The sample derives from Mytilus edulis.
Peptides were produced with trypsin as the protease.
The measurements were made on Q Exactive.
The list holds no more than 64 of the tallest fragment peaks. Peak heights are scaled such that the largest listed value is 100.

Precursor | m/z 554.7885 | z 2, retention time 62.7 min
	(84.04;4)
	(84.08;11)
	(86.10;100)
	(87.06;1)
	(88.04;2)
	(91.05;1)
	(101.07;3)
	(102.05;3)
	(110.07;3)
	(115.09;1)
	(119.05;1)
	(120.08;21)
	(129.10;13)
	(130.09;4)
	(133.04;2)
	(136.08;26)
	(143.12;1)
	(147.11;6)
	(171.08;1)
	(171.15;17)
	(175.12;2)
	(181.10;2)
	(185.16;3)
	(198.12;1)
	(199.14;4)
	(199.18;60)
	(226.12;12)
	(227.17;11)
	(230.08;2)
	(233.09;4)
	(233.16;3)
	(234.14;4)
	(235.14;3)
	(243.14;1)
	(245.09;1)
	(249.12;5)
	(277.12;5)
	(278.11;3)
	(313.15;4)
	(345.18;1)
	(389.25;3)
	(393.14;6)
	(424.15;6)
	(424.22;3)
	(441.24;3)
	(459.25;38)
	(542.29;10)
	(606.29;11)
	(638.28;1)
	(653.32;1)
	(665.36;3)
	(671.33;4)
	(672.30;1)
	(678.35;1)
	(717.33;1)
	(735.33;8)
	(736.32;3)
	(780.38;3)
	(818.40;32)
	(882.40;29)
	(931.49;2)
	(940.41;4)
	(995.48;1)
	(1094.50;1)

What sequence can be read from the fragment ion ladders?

Precursor m/z 554.7885, charge 2+, neutral mass 1107.562 Da.

y series, C-terminal end first, starting from the mass of water plus a proton (19.018):
y1 147.11: +128.09 = K
y2 234.14: +87.03 = S
y4 459.25: +225.11 = possibly P + Q
y5 606.29: +147.04 = M(+15.99)
y6 735.33: +129.04 = E
y7 882.40: +147.07 = F
y8 995.48: +113.08 = L/I
Going from the last y ion to the whole peptide (MH+): 113.09 = L/I

Together the steps give LLFEM[+15.9949][225.11]SK, with each open stretch written as its mass. L = Leu or Ile.

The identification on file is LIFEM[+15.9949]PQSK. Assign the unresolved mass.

PQ weighs 225.111, for the gap of 225.11.
Peptide mass: 1107.563 Da (calculated).

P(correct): 99%
Interpreted peaks: 86.10 -> immonium L/I, 199.18 -> a2, 459.25 -> y4, 818.40 -> y7-64, 882.40 -> y7, 120.08 -> immonium F, 129.10 -> y1-18, 226.12 -> int. PQ, 227.17 -> b2, 606.29 -> y5, 84.08 -> immonium K-17, 542.29 -> y5-64, 735.33 -> y6, 424.15 -> int. FEM[+15.9949], 147.11 -> y1, 249.12 -> int. FE-28, 277.12 -> int. FE, 234.14 -> y2, 130.09 -> y1-17, 313.15 -> int. PQS, 84.04 -> immonium E-18, 671.33 -> y6-64, 101.07 -> immonium Q, 441.24 -> y4-18, 102.05 -> immonium E, 931.49 -> y8-64, 995.48 -> y8, 345.18 -> y3-17, 717.33 -> y6-18, 245.09 -> int. M[+15.9949]P, 198.12 -> int. PQ-28